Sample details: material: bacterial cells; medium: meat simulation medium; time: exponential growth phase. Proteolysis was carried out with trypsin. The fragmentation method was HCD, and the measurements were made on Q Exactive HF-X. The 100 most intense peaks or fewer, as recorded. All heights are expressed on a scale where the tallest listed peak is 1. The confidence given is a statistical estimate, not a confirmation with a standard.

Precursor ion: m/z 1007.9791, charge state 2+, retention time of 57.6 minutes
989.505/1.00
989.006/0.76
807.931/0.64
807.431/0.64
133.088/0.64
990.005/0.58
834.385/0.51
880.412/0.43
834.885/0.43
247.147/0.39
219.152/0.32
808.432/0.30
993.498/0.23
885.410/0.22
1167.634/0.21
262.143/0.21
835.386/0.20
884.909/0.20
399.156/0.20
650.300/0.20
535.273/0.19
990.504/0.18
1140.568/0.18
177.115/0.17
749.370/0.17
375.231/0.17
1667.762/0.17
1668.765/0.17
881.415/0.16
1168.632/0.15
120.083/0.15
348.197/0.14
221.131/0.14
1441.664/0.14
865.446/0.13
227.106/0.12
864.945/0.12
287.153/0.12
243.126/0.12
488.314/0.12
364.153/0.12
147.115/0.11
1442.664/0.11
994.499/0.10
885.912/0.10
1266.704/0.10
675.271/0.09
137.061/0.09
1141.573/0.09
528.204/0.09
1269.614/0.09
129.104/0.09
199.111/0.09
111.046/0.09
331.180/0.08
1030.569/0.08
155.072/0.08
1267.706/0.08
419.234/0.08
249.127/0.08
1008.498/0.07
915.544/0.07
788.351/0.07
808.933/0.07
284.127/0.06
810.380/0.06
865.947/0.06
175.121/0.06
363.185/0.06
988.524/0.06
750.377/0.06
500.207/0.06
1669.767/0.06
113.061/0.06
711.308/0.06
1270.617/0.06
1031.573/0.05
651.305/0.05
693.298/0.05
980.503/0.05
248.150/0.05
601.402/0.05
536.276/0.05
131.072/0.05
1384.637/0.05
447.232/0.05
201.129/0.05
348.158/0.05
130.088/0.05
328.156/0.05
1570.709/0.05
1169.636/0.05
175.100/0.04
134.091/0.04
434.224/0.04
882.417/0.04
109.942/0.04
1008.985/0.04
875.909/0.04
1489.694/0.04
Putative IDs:
  FVTPEGDEFIMVDTAGMR (confidence 99%)
Modified residues: none
Molecular formula: C88H135N21O29S2
Monoisotopic mass: 2013.9176 Da
Error: +12.9 ppm
Intensity explained: 41%
Cleavages seen: 15 of 17
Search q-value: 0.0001
Neutral mass: 2013.944 Da
Residues the ladder does not order: F1-V2, G16-M17
Fragment assignments:
175.121 y1
363.185 y3
434.224 y4
535.273 y5
650.300 y6
749.370 y7
880.412 y8
993.498 y9
1140.568 y10
1269.614 y11
1384.637 y12
1441.664 y13
1570.709 y14
1667.762 y15
834.385 y15++
884.909 y16++
247.147 b2
348.197 b3
875.909 y16-H2O++
219.152 a2
284.127 internal-PEG
328.156 internal-TPE
399.156 internal-PEGD
528.204 internal-PEGDE
675.271 internal-PEGDEF
120.083 immonium F
248.150 b2 isotope
536.276 y5 isotope
651.305 y6 isotope
750.377 y7 isotope
834.885 y15++ isotope
835.386 y15++ 2nd isotope
881.415 y8 isotope
882.417 y8 2nd isotope
885.410 y16++ isotope
885.912 y16++ 2nd isotope
994.499 y9 isotope
1141.573 y10 isotope
1270.617 y11 isotope
1442.664 y13 isotope
1668.765 y15 isotope
1669.767 y15 2nd isotope